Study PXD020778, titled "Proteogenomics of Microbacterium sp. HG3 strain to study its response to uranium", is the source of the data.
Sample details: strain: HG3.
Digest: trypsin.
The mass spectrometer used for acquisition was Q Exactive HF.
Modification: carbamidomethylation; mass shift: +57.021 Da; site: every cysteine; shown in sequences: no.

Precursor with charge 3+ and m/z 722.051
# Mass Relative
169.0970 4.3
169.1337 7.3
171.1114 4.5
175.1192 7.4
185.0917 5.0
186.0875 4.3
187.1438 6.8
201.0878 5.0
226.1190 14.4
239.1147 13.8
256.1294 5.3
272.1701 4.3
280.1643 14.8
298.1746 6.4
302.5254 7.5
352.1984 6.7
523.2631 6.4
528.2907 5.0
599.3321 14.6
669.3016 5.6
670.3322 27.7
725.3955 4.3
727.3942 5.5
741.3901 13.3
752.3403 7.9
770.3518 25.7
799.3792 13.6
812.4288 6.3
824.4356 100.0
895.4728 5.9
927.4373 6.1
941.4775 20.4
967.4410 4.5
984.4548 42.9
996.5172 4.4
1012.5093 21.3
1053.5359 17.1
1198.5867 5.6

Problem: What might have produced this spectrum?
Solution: SPAFGPALAEAVGTAPQAANAPR [90%]

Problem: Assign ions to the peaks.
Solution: y1 = 175.1192 | y2 = 272.1701 | y5 = 528.2907 | y6 = 599.3321 | y7 = 727.3942 | y8 = 824.4356 | y9 = 895.4728 | y10 = 996.5172 | y11 = 1053.5359 | b2 = 185.0917 | b3 = 256.1294 | b8 = 741.3901 | b9 = 812.4288 | b10 = 941.4775 | b11 = 1012.5093 | internal-PA = 169.0970 | internal-AV = 171.1114 | internal-AN = 186.0875 | internal-AE = 201.0878 | internal-PQ = 226.1190

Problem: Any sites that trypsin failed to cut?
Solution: Zero missed sites.

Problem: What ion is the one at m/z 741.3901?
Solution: The peak at m/z 741.3901 comes from b8, that is, the first 8 residues (SPAFGPAL), charge 1+.

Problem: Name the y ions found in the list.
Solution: y1, y2, y5, y6, y7, y8, y9, y10 and y11.